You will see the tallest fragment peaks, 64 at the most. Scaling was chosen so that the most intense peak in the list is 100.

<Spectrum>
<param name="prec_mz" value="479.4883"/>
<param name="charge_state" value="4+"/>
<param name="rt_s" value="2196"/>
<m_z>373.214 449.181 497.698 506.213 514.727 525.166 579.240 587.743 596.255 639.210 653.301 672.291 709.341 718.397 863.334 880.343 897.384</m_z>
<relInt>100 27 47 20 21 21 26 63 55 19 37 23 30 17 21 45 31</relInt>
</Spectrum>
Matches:
#1 NGVVQLIYNNQFQPEK + an aluminium ion in place of three protons (+23.958 Da) (site open) - 40%
Assigned peaks: y5 at 672.291 | y8^2 at 514.727 | y9^2 at 596.255 | y11^2 at 709.341 | y7-NH3 at 897.384 | y7-NH3^2 at 449.181 | y8-NH3^2 at 506.213 | y9-NH3^2 at 587.743

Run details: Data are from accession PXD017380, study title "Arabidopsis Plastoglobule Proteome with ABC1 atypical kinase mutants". The biological material was derived from Arabidopsis thaliana. For digestion, trypsin was used. Run on Q Exactive.